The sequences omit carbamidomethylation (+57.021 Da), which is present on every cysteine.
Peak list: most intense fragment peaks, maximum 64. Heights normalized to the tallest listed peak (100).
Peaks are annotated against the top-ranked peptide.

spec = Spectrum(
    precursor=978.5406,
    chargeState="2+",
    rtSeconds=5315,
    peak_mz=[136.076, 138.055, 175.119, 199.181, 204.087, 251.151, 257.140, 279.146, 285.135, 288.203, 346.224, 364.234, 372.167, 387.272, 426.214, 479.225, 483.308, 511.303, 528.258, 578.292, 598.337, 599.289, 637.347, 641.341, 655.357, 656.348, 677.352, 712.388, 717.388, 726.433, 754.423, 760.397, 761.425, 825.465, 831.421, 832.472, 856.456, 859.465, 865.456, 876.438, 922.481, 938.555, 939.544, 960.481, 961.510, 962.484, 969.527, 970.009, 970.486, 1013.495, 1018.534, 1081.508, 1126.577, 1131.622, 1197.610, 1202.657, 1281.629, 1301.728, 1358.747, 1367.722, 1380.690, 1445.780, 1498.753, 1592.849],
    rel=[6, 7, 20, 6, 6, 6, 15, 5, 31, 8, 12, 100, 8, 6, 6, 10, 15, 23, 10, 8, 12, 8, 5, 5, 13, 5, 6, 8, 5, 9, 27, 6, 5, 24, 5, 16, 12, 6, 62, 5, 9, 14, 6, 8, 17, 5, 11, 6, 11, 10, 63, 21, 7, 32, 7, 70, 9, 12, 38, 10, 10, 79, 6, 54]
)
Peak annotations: 175.119 y1+ +R, 288.203 y2+ +L, 387.272 y3+ +V, 832.472 y7+, 961.510 y8+ +E, 1018.534 y9+ +G, 1131.622 y10+ +L, 1202.657 y11+ +A, 1301.728 y12+ +V, 1358.747 y13+ +G, 1445.780 y14+ +S, 1592.849 y15+ +F, 865.456 y16++ +H, 364.234 b3+ +LIH, 511.303 b4+ +F, 598.337 b5+ +S, 655.357 b6+ +G, 754.423 b7+ +V, 825.465 b8+ +A, 938.555 b9+ +L, 856.456 y16-H2O++, 346.224 b3-H2O+, 637.347 b6-H2O+, 199.181 a2+, 483.308 a4+, 726.433 a7+, 969.527 precursor-H2O++, 251.151 internal IH, 257.140 internal HF-CO, 285.135 internal HF, 372.167 internal HFS
Top hit: LIHFSGVALGEACTIVLR
Confidence: almost certain, 99%
Could also be: none found
Modifications: only the fixed ones
Elemental formula: C88H146N24O24S
Backbone bonds with an ion: 13 of 17
Protein match: T-complex protein 1 subunit beta (Cct2, P80314)
Protein's organism: Mus musculus
Neutral mass: 1955.067 Da
Stretches of unproven order: A12-I15

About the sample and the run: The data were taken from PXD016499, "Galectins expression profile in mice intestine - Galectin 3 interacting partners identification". Taxon: Mus musculus. Conditions of this sample: strain: C57BL/6; material: jejunum enterocytes. Protease used: trypsin. Ions fragmented via HCD.